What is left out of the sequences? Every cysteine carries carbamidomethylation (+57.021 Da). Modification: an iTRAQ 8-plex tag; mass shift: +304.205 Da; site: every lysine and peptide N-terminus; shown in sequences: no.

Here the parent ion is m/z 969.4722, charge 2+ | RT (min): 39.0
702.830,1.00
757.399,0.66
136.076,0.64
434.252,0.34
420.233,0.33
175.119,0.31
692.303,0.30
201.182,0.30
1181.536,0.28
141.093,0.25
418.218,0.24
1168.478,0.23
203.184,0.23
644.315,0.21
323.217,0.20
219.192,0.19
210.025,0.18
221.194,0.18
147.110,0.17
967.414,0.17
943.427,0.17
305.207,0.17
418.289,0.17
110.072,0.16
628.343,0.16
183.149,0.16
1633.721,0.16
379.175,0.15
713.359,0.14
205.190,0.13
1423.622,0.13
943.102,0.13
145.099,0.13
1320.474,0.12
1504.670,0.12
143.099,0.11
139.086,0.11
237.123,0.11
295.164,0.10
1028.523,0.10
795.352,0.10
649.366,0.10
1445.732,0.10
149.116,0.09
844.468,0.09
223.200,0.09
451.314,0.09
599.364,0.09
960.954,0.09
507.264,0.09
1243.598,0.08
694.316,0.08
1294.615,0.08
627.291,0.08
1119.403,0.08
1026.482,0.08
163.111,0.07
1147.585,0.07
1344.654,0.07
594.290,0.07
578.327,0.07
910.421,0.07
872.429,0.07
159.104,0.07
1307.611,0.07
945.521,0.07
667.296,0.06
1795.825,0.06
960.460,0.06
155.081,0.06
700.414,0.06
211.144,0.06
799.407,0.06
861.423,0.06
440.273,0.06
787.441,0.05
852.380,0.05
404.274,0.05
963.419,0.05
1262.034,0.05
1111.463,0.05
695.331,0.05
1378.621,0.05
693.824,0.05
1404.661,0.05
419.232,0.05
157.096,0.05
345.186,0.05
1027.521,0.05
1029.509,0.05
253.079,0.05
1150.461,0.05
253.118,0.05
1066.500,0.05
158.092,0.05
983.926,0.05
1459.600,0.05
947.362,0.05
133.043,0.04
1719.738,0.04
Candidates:
  ECTSQGVDLPEGWR: 99%
PTMs: only the fixed ones
Chemical formula: C75[13C]7H128N23[15N]O28S
Calculated monoisotopic mass: 1936.9256 Da
Share of listed intensity explained: 24%
Bonds covered: 9 of 13
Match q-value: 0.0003
Residues whose order the peaks leave open: S4-Q5, G6-V7, P10-E11, G12-W13
Labelled peaks: 133.043 C(cam) immonium | 158.092 y1-NH3 | 175.119 y1 | 418.218 y3 | 434.252 b1 | 594.290 b2 | 627.291 y5-NH3 | 644.315 y5 | 695.331 b3 | 757.399 y6 | 872.429 y7 | 910.421 b5 | 960.460 prec-H2O²⁺ | 960.954 prec-NH3²⁺ | 1028.523 y9 | 1066.500 b7 | 1181.536 b8 | 1243.598 y11 | 1294.615 b9 | 1344.654 y12 | 1504.670 y13

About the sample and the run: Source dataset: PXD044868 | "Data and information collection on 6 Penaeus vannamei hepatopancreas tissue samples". The sample was sourced from Penaeus vannamei. The sample: material: hepatopancreas; treatment: white spot syndrome virus infection; time: 12 h post infection. Proteolysis: trypsin. Spectra were acquired on Q Exactive HF.